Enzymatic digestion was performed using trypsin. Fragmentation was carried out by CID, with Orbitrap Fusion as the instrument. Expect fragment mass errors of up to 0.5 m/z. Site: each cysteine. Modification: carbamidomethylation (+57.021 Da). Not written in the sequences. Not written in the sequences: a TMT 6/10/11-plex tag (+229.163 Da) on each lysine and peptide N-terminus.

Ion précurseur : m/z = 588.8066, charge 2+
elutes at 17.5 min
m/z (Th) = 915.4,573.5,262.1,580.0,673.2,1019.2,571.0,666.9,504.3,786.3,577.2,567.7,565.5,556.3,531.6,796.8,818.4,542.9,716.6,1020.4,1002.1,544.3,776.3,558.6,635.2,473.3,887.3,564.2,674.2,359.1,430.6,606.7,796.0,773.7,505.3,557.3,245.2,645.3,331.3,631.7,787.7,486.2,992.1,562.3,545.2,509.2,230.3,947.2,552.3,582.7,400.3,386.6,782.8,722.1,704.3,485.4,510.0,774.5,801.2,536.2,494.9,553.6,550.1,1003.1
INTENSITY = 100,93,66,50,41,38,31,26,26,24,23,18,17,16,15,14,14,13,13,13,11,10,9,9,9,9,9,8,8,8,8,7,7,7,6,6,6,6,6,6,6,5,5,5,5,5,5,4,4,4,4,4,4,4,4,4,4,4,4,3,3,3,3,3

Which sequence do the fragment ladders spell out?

The precursor is at m/z 588.8066, its charge is 2+, and its neutral mass is 1175.599 Da.

y ions read from the C-terminal end; the starting point is water plus a proton (19.018):
y2 262.1: +243.1 = maybe D + Q, or E + N, or G + W, or R + S; order not shown
y4 504.3: +242.2 = maybe E + L/I, or N + Q; order not shown
y6 704.3: +200.0 = maybe A + E, or L/I + S, or T + V; order not shown
y7 818.4: +114.1 = N
Last y ion to MH+: 358.2 = E with the terminal +229.16

From a start of one proton (1.007), the b ions read from the N-terminal end:
b1 359.1: +358.1 = E with the terminal +229.16
b2 473.3: +114.2 = N
b3 544.3: +71.0 = A
b4 673.2: +128.9 = E
b5 786.3: +113.1 = L/I
b6 915.4: +129.1 = E
From the final b ion to the whole peptide (MH+ minus water): 243.2 = maybe D + Q, or E + N, or G + W, or R + S; order not shown

That gives ENAELE(243.1 Da); these steps do not settle the rest. L = Leu or Ile.

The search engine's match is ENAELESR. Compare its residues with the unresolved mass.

- SR: calculated 243.133, observed 243.1
Calculated mass 1175.599 Da; observed 1175.599 Da.

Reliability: 99%
Peak assignments: 262.1 is y(2), 331.3 is a(1), 359.1 is b(1), 473.3 is b(2), 486.2 is y(4)-H2O, 504.3 is y(4), 505.3 is y(4) M+1, 544.3 is b(3), 545.2 is b(3) M+1, 580.0 is parent-H2O²⁺, 645.3 is a(4), 673.2 is b(4), 674.2 is b(4) M+1, 704.3 is y(6), 786.3 is b(5), 818.4 is y(7), 915.4 is b(6)